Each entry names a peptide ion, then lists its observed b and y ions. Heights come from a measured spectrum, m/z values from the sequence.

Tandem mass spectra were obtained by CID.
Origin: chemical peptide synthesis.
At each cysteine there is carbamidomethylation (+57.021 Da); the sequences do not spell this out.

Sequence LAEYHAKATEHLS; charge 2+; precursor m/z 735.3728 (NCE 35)
* 314.1711/30 = b3
* 356.1928/50 = y3
* 477.2344/20 = b4
* 485.2354/20 = y4
* 497.2592/30 = y9++
* 557.7800/20 = b10++
* 578.7909/200 = y10++
* 586.2831/90 = y5
* 614.2933/140 = b5
* 626.3094/480 = b11++
* 643.3122/100 = y11++
* 657.3203/90 = y6
* 678.8307/50 = y12++
* 682.8515/1000 = b12++
* 685.3304/180 = b6
* 785.4152/100 = y7
* 813.4254/70 = b7
* 856.4523/130 = y8
* 884.4625/20 = b8
* 985.5101/40 = b9
* 993.5112/100 = y9
* 1114.5527/90 = b10
* 1156.5746/30 = y10
* 1251.6117/20 = b11

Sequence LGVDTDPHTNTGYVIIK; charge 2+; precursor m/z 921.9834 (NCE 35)
* 373.2809/50 = y3
* 385.2082/50 = b4
* 468.7247/20 = b9++
* 472.3493/30 = y4
* 486.2558/20 = b5
* 573.3193/40 = y10++
* 601.2828/260 = b6
* 621.8457/210 = y11++
* 635.4127/10 = y5
* 679.3591/20 = y12++
* 686.3124/80 = b13++
* 692.4341/40 = y6
* 729.8830/60 = y13++
* 735.8466/120 = b14++
* 787.3965/60 = y14++
* 792.3887/80 = b15++
* 793.4818/60 = y7
* 835.3945/70 = b8
* 836.9307/50 = y15++
* 848.9307/50 = b16++
* 865.4414/40 = y16++
* 907.5247/70 = y8
* 936.4421/30 = b9
* 1008.5724/140 = y9
* 1050.4851/30 = b10
* 1145.6313/50 = y10
* 1151.5327/30 = b11
* 1208.5542/20 = b12
* 1242.6841/1000 = y11
* 1357.7111/70 = y12
* 1371.6176/60 = b13
* 1458.7587/30 = y13
* 1470.6859/110 = b14
* 1583.7700/110 = b15
* 1696.8541/40 = b16

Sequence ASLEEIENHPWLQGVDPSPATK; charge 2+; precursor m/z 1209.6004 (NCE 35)
* 416.2504/120 = y4
* 503.2824/30 = y5
* 600.3351/980 = y6
* 643.3297/30 = b6
* 698.3670/30 = y13++
* 710.3488/10 = b12++
* 715.3621/80 = y7
* 772.3723/50 = b7
* 774.3781/20 = b13++
* 802.8888/10 = b14++
* 814.4305/20 = y8
* 823.9179/40 = y15++
* 871.4520/110 = y9
* 886.4153/30 = b8
* 888.4392/20 = y16++
* 944.9813/40 = y17++
* 958.4629/10 = b17++
* 999.5106/50 = y10
* 1001.9789/10 = b18++
* 1009.5025/50 = y18++
* 1023.4742/390 = b9
* 1050.5052/20 = b19++
* 1074.0238/20 = y19++
* 1086.0238/60 = b20++
* 1112.5946/60 = y11
* 1120.5270/30 = b10
* 1130.5659/20 = y20++
* 1136.5476/40 = b21++
* 1174.0819/20 = y21++
* 1298.6740/60 = y12
* 1306.6062/60 = b11
* 1395.7267/500 = y13
* 1419.6903/210 = b12
* 1532.7856/80 = y14
* 1547.7489/140 = b13
* 1604.7704/30 = b14
* 1646.8285/190 = y15
* 1703.8387/160 = b15
* 1775.8711/30 = y16
* 1818.8657/1000 = b16
* 1888.9552/10 = y17

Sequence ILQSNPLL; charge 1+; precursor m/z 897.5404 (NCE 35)
* 342.2387/200 = y3
* 355.2340/150 = b3
* 442.2660/30 = b4
* 456.2816/150 = y4
* 543.3137/110 = y5
* 556.3090/1000 = b5
* 653.3617/260 = b6
* 671.3723/240 = y6
* 766.4457/750 = b7
* 784.4564/70 = y7

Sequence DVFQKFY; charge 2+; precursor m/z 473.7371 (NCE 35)
* 182.0812/210 = y1
* 215.1026/350 = b2
* 329.1496/80 = y2
* 362.1711/70 = b3
* 366.6894/450 = y5++
* 383.2001/30 = b6++
* 416.2236/20 = y6++
* 457.2445/120 = y3
* 490.2296/40 = b4
* 585.3031/180 = y4
* 618.3246/90 = b5
* 732.3715/1000 = y5
* 765.3930/420 = b6